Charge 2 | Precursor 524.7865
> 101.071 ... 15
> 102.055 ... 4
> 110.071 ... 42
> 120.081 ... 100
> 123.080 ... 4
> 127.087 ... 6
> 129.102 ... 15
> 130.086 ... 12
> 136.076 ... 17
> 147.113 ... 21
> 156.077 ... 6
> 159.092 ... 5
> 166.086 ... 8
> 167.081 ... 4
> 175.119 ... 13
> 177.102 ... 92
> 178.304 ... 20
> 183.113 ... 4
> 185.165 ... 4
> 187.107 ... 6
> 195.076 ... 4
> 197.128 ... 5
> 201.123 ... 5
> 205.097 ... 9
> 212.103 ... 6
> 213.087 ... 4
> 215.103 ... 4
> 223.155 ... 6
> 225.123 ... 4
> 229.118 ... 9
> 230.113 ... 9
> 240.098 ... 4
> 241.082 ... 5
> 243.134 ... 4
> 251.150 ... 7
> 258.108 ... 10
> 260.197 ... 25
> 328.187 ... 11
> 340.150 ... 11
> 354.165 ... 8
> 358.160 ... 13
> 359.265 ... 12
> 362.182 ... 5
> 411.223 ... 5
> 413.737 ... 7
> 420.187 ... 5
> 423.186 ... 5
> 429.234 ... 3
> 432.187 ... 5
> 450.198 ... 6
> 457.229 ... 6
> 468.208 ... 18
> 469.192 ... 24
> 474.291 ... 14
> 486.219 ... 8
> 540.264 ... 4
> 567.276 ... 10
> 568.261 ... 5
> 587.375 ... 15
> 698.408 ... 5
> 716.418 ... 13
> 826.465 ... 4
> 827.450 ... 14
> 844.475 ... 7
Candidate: GFQELDVLK [firm, 99%]
Chemical formula: C48H77N11O15
Intensity explained: 64%
Bond coverage: 7 of 8
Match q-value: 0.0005
Protein: Glutathione peroxidase (O3P69_016310, A0AAW0TFT8)
Residues: 90-98
Protein's organism: Scylla paramamosain
Peptide ends: one end was not made by the enzyme
Residues the ladder does not order: G1-F2
Annotation: imm. Q (101.071), imm. E (102.055), imm. F (120.081), y1-H2O (129.102), y1-NH3 (130.086), y1 (147.113), a2 (177.102), int. DV-CO (187.107), int. LD-CO (201.123), b2 (205.097), int. DV (215.103), int. EL-H2O (225.123), int. LD (229.118), int. QE-CO (230.113), int. QE-H2O (240.098), int. EL (243.134), int. QE (258.108), y2 (260.197), int. LDV (328.187), int. ELD-H2O (340.150), int. ELD (358.160), y3 (359.265), y7-H2O++ (413.737), int. ELDV (457.229), y4 (474.291), int. QELD (486.219), y5 (587.375), y6-H2O (698.408), y6 (716.418), y7-H2O (826.465), y7-NH3 (827.450), y7 (844.475)

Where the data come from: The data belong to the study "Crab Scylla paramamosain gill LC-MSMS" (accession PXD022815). Taxon: Scylla paramamosain. Proteins were proteolysed with trypsin. The spectra come from Orbitrap Fusion Lumos, and fragmentation was by HCD.